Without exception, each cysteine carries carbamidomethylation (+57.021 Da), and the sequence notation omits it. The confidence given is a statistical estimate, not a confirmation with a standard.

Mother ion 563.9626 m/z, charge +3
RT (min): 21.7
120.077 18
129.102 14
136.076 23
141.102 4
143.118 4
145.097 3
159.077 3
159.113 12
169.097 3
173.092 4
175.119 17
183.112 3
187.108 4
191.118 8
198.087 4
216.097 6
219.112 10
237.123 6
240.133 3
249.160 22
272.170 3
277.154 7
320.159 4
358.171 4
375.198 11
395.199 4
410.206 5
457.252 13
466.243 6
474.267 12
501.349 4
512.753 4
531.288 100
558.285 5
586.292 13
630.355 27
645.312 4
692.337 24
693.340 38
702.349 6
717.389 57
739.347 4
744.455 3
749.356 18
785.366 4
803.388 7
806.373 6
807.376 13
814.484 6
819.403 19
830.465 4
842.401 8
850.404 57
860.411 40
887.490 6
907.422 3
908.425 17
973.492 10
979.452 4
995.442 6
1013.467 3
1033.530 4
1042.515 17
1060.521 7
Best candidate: KATAGESGTGLSVGVAER 99%
PTMs: none | Monoisotopic mass: 1688.8693 Da | Backbone bonds with an ion: 11 of 17 | Measured neutral mass: 1688.866 Da
Fragment assignments:
175.119  y1
375.198  y3
474.267  y4
531.288  y5
630.355  y6
717.389  y7
830.465  y8
887.490  y9
558.285  b6
645.312  b7
702.349  b8
803.388  b9
860.411  b10
973.492  b11
1060.521  b12
358.171  y3-NH3
183.112  b2-NH3
785.366  b9-H2O
842.401  b10-H2O
1042.515  b12-H2O
145.097  internal-AT-CO
159.077  internal-GT
159.113  internal-SV-CO
169.097  internal-SV-H2O
173.092  internal-AT
187.108  internal-SV
198.087  internal-GTG-H2O
216.097  internal-GTG
Probably mixed in: LYTYEANPR/2 at m/z 563.78, with y2 272.170, b2 277.154, y4 457.252, y5 586.292, y6 749.356, y7 850.404, y8 1013.467

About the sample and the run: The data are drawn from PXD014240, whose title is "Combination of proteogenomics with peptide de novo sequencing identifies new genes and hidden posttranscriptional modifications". Sample source (organism): Sordaria macrospora. Sample details: strain: R19027 (wild type); genotype: wild type; genome: PRJNA391581; material: mycelium; time: 7 days; medium: BMM liquid medium; method: trypsin digestion, pH 8. Digestion enzyme: trypsin.